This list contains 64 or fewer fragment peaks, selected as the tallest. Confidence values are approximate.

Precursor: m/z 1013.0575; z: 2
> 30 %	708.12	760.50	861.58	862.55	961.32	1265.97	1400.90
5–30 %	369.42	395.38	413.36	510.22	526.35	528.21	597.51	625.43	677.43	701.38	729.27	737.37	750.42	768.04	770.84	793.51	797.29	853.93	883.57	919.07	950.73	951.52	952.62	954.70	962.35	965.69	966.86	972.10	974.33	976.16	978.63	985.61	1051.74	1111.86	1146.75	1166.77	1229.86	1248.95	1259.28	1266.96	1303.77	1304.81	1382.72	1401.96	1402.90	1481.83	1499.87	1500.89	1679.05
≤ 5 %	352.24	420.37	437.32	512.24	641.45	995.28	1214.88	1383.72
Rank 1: EAIVLVPEISLTPQM[Oxidation]VNR - strong
Modified residues: oxidation on M15
Formula: C89H153N23O28S
Monoisotopic mass: 2024.0976 Da
Bonds covered: 7 of 17
Taxon: Bacillus subtilis
Observed mass: 2024.100 Da
Stretches of unproven order: E1-V4, E8-S10, P13-R18
Fragment assignments:
ion	m/z
y6	760.50
y12	1400.90
y7	861.58
b12	1265.97
y13++	750.42
y8	974.33
y12 isotope	1401.96
b6	625.43
b11-H2O	1146.75
b5	526.35
y13	1499.87
a6	597.51
b10	1051.74
b4-H2O	395.38
b12 isotope	1266.96
y11	1303.77
y13 isotope	1500.89
y12-H2O	1382.72
y13-H2O	1481.83
b4	413.36
y11 isotope	1304.81

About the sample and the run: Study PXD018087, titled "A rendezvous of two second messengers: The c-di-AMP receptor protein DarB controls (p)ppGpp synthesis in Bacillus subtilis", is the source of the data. In terms of species, the sample is from Bacillus subtilis subsp. subtilis str. 168. Sample conditions: strain: 168; material: affinity pull-down eluate; extract: SDS-PAGE gel band, in-gel trypsin digest. Peptides were generated by digestion with trypsin. Precursor fragmentation: CID. Fragment masses are of low resolution, good to about 0.5 m/z.